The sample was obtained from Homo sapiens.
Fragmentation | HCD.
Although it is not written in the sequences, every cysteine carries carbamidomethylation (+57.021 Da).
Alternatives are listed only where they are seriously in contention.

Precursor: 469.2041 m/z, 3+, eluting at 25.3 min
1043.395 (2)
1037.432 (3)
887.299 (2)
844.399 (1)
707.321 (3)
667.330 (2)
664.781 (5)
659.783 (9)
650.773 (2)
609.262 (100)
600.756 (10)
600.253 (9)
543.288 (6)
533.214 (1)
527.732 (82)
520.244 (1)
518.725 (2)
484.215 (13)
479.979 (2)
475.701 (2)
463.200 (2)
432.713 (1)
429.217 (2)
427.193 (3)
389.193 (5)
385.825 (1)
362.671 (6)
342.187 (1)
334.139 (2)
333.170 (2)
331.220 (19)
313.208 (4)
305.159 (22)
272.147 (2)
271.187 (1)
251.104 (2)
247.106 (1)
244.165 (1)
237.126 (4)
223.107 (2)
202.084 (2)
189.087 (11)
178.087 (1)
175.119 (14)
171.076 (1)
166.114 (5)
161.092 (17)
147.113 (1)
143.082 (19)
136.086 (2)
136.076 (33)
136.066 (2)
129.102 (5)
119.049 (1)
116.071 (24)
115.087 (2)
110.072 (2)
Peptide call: STYSNEDYDRR
Confidence in the match: high
Modifications: none
Formula: C57H84N18O24
Precursor error: -0.1 ppm
Cleavages seen: 9 of 10
Protein: Neurabin-2 (PPP1R9B, Q96SB3)
Neutral mass: 1404.590 Da
Peak annotations:
m/z 175.119: y1
m/z 331.220: y2
m/z 166.114: y2++
m/z 305.159: y4++
m/z 362.671: y5++
m/z 427.193: y6++
m/z 484.215: y7++
m/z 527.732: y8++
m/z 609.262: y9++
m/z 659.783: y10++
m/z 189.087: b2
m/z 313.208: y2-H2O
m/z 429.217: y3-NH3
m/z 475.701: y7-NH3++
m/z 1037.432: y8-NH3
m/z 518.725: y8-H2O++
m/z 600.253: y9-H2O++
m/z 600.756: y9-NH3++
m/z 171.076: b2-H2O
m/z 334.139: b3-H2O
m/z 161.092: a2
m/z 463.200: prec-H2O+++
m/z 202.084: internal SN
m/z 223.107: internal YS-CO
m/z 251.104: internal YS
m/z 136.076: immonium Y